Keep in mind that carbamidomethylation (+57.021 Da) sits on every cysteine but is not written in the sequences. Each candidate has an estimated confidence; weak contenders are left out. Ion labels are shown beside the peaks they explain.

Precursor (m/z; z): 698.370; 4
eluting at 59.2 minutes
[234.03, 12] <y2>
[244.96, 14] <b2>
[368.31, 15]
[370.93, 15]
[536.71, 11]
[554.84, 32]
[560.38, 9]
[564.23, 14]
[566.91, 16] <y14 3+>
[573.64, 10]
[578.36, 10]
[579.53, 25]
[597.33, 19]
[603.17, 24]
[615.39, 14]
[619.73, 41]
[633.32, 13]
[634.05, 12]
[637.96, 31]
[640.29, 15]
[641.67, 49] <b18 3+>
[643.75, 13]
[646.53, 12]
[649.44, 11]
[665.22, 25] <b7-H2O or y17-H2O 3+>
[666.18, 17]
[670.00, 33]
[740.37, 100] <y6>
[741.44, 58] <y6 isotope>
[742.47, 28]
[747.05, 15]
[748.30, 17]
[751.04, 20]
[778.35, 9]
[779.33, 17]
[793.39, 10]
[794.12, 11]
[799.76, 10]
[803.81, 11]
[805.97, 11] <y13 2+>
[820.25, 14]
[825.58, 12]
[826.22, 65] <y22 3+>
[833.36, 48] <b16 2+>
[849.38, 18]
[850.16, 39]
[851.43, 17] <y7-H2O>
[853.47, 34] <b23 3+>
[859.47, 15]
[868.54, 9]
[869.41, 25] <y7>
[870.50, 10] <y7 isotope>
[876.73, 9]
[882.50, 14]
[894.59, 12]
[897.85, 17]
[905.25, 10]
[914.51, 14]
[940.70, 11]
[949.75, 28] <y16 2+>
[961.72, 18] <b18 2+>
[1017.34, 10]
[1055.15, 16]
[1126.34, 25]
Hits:
  DEAPKAAPLAESKKVEEKEPFYVSK (99%)
Molecular formula: C126H200N30O41 | Matched intensity: 40% | Cleavages seen: 9 of 24 | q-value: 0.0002 | Organism: Schizosaccharomyces pombe | Order not shown by the fragments: D1-E2, P4-L9, A10-E11, K13-E16, E17-K18, P20-V23, S24-K25

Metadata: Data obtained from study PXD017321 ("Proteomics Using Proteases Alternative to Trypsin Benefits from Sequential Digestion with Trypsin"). organism=Schizosaccharomyces pombe OY26. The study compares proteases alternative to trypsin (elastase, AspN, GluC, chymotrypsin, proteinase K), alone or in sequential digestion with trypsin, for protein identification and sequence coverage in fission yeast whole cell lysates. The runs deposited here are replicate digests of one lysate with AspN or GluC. Sample details: strain: oy26; material: whole cell lysate; extract: in-gel digest with AspN. Cleaved with Asp-N. Setup: LTQ Orbitrap Elite, CID. Fragment m/z values are accurate only to about 0.5.